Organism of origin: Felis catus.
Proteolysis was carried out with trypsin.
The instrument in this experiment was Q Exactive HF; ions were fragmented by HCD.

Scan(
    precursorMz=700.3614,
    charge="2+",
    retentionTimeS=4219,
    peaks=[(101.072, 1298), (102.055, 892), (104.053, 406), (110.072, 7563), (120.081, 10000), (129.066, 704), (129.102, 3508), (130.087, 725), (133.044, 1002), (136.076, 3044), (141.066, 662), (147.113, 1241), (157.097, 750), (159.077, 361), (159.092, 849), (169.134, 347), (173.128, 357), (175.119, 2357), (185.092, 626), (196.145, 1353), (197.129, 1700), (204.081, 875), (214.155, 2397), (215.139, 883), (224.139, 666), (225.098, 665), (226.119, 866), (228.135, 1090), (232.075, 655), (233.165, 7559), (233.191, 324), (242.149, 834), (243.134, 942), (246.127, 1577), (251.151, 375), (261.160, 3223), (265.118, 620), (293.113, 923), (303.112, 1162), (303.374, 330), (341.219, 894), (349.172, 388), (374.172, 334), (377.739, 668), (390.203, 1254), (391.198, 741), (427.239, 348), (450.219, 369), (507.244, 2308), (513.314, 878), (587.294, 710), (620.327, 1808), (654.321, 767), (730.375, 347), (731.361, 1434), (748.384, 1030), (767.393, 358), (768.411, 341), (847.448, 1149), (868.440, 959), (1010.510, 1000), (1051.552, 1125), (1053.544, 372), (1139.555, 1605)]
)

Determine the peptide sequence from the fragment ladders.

A neutral mass of 1398.708 Da follows from the precursor at m/z 700.3614 with charge 2+.

Reading from the C-terminal end, the y series starts at water plus a proton (19.018):
y1 147.113: +128.095 = K
y3 349.172: +202.059 = perhaps A + M, or D + S (order unknown)
y4 450.219: +101.047 = T
y5 507.244: +57.025 = G
y6 620.327: +113.083 = L/I
y7 748.384: +128.057 = Q
y8 847.448: +99.064 = V
y9 1010.510: +163.062 = Y
y10 1139.555: +129.045 = E
Intact peptide (MH+) less the final y ion: 260.16 = perhaps F + L/I (order unknown)

Reading from the N-terminal end, the b series starts at a proton (1.007):
b2 261.160: +260.153 = perhaps F + L/I (order unknown)
b3 390.203: +129.043 = E
b? 1051.552: +661.349 = residues not identified by this step
Delta mass, final b ion to full peptide (MH+ minus water): 330.15 = residues not identified by this step

The steps fix {260.153}EYVQLGT{202.059}K, where a mass stands for residues that they leave open. L stands for leucine or isoleucine, which have the same mass.

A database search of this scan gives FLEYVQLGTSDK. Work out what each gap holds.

FL accounts for the 260.153 gap (calc. 260.152).
SD accounts for the 202.059 gap (calc. 202.059).
Peptide mass: 1398.703 Da (calculated).

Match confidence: 0.99
Assigned peaks:
m/z 147.113: y1
m/z 349.172: y3
m/z 450.219: y4
m/z 507.244: y5
m/z 620.327: y6
m/z 748.384: y7
m/z 847.448: y8
m/z 1010.510: y9
m/z 1139.555: y10
m/z 261.160: b2
m/z 390.203: b3
m/z 1051.552: b9
m/z 129.102: y1-H2O
m/z 130.087: y1-NH3
m/z 730.375: y7-H2O
m/z 731.361: y7-NH3
m/z 233.165: a2
m/z 141.066: int GT-H2O
m/z 159.077: int GT
m/z 214.155: int QL-CO
m/z 215.139: int LE-CO
m/z 228.135: int VQ
m/z 242.149: int QL
m/z 243.134: int LE
m/z 265.118: int EY-CO
m/z 293.113: int EY
m/z 341.219: int VQL
m/z 391.198: int YVQ
m/z 101.072: imm Q
m/z 102.055: imm E
m/z 120.081: imm F
m/z 136.076: imm Y